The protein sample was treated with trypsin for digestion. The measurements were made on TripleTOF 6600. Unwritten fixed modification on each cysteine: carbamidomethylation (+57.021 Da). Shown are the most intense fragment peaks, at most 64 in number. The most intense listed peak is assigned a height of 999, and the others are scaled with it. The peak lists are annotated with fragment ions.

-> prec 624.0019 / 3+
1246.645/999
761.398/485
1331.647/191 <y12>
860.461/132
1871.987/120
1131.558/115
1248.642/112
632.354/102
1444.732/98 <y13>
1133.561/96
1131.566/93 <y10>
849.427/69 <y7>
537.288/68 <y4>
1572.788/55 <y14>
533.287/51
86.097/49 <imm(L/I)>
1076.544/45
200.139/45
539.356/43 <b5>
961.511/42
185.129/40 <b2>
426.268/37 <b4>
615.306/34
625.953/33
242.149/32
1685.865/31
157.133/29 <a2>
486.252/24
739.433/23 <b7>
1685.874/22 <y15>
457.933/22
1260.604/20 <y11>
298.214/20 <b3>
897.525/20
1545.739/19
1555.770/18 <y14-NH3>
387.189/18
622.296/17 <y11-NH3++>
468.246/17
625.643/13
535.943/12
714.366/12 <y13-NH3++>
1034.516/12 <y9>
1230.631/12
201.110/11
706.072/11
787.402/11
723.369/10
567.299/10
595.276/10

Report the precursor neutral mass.
Result 1868.984 Da; calc: (m/z − 1.00728) × 3.

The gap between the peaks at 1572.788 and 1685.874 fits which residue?
A gap of 113.086 fits leucine or isoleucine (L/I), residue mass 113.084.

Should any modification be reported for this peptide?
None.

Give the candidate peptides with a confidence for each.
ALLQIAEPGQSPQPHQR
Chance of being right: 99%

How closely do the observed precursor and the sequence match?
With a calculated m/z of 624.0025, the error comes to -1.0 ppm.